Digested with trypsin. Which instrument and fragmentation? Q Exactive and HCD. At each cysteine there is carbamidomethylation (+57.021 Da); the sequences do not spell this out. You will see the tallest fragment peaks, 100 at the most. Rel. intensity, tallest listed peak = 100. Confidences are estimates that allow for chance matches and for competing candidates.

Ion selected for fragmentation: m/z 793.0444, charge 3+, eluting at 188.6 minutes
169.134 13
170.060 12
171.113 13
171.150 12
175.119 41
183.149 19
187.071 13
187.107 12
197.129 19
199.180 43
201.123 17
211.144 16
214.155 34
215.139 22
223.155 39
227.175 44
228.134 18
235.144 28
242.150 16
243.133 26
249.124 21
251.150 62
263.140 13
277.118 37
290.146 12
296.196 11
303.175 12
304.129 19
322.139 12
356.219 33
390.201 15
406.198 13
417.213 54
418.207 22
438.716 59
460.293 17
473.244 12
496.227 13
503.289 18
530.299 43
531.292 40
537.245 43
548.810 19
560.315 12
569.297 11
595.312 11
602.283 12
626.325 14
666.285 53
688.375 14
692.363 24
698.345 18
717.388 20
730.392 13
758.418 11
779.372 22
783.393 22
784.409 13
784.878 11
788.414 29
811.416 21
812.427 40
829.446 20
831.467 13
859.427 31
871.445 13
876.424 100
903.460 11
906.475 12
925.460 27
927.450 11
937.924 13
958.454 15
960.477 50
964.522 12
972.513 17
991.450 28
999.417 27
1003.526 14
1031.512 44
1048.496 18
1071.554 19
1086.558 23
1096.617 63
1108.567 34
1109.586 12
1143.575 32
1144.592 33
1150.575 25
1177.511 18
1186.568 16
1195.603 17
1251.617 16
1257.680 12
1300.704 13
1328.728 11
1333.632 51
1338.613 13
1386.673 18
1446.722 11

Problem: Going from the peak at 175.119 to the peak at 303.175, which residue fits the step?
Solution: Between the peaks lies a gap of 128.056, matching glutamine (Q), for which the residue mass is 128.059.

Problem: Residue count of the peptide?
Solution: Number of residues: 21.

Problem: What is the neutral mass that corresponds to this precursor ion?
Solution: 2376.111 Da [(m/z − 1.00728) × 3].

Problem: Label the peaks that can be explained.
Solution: 175.119: y1+; 303.175: y2+; 537.245: y4+; 666.285: y5+; 779.372: y6+; 876.424: y7+; 438.716: y7++; 991.450: y8+; 496.227: y8++; 1177.511: y10+; 937.924: y17++; 227.175: b2+; 356.219: b3+; 503.289: b4+; 829.446: b8+; 1386.673: b13+; 473.244: y4-CH4SO+; 812.427: y7-CH4SO+; 927.450: y8-CH4SO+; 199.180: a2+; 390.201: internal LEF

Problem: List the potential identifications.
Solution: {"LLEFPAGTLEEGEDPLESM(ox)QR": "99%"}

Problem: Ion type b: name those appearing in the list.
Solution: b2, b3, b4, b8 and b13.